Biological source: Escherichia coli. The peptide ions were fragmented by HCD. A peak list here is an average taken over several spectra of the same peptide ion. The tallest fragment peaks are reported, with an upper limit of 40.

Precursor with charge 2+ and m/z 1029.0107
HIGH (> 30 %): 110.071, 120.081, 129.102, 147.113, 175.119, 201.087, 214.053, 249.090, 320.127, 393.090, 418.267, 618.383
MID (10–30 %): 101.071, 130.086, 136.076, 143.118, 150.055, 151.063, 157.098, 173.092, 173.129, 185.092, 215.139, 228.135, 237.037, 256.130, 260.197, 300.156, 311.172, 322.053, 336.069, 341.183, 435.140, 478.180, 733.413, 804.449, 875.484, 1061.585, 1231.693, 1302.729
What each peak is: y1 +K 147.113; y2 +I 260.197; y4 +SA 418.267; y6 +SL 618.383; y7 +D 733.413; y8 +A 804.449; y9 +A 875.484; y11 +SV 1061.585; y13 +GL 1231.693; y14 +A 1302.729; b2 +TM(+15.99) 249.090; b3 +A 320.127; y1-H2O 129.102; y1-NH3 130.086; b2-CH4SO 185.092; b3-CH4SO 256.130
Best hit: TM(+15.99)AC(+162.05)GIAGLSVAADSLSAIK
How sure: 99%
Theoretical neutral mass: 2056.0068 Da | Matched intensity: 49% | Bond coverage: 12 of 19 | Organism: Escherichia coli | Order not shown by the fragments: T1-M2, C4-I6, G8-L9, S10-V11, S15-L16, S17-A18